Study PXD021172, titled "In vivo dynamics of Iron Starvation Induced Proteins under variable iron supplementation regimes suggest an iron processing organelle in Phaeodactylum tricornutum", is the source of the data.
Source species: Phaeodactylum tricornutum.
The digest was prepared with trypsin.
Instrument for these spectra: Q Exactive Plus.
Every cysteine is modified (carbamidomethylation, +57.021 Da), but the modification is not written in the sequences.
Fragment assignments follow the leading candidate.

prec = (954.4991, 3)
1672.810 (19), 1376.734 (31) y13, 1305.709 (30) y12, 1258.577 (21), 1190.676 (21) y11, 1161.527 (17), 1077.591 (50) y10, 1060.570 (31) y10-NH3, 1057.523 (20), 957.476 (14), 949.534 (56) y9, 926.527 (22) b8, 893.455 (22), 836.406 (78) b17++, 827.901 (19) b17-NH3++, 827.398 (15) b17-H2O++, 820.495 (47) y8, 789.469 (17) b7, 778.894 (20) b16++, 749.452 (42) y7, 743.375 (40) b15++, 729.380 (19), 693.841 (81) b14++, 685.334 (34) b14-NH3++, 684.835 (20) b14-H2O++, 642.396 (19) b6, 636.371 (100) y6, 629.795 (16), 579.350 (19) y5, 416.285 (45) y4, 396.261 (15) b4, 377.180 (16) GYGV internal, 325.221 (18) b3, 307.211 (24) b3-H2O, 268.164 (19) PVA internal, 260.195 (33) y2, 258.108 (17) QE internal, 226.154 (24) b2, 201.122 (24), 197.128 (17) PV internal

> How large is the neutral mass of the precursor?
The m/z less the proton mass (1.00728), all multiplied by 3, is 2860.475 Da.

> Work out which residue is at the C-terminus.
That is lysine (K).

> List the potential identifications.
{"KPVAFVFHGGSGSDVADIQEAIGYGVIK": "secure"}

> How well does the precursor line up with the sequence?
The calculated m/z comes out at 954.4993, for an error of -0.2 ppm.

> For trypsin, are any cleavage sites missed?
No missed sites.

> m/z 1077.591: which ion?
The signal at m/z 1077.591 corresponds to y10, namely the last 10 residues (QEAIGYGVIK), charge 1+.